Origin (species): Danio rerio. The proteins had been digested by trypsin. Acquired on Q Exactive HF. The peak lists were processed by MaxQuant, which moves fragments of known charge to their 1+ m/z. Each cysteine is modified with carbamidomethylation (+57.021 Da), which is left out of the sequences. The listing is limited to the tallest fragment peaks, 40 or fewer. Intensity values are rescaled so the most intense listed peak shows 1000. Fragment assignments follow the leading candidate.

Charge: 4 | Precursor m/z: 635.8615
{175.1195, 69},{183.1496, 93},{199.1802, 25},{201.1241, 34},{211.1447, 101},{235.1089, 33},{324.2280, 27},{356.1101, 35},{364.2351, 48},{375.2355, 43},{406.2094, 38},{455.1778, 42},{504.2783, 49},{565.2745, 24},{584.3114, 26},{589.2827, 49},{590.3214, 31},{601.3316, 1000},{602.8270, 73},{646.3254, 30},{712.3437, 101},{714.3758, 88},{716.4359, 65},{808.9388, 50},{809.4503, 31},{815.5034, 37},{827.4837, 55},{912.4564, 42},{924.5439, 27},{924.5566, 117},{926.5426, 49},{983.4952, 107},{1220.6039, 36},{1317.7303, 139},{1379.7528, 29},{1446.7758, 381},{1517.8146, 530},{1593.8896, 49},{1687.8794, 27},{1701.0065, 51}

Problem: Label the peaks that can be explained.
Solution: 175.1195 = y1 +R | 375.2355 = y3 +TV | 504.2783 = y4 +E | 601.3316 = y5 +P | 924.5566 = y8 +PLI | 364.2351 = b3 +LLH | 602.8270 = b10++ | 1317.7303 = b11 +L | 1446.7758 = b12 +E | 1517.8146 = b13 +A | 808.9388 = b14++ +V | 199.1802 = a2 | 183.1496 = int(PL-CO) | 201.1241 = int(TV) | 211.1447 = int(PL) | 324.2280 = int(PLI)

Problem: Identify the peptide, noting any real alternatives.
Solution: LLHLYLAHNELEAVPLIPETVR
Probability: 0.99

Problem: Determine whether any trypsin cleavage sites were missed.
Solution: No.

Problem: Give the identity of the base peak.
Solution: m/z 601.3316, ion y5, the last 5 residues (PETVR), charge 1+.

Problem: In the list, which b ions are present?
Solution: b3, b10, b11, b12, b13 and b14.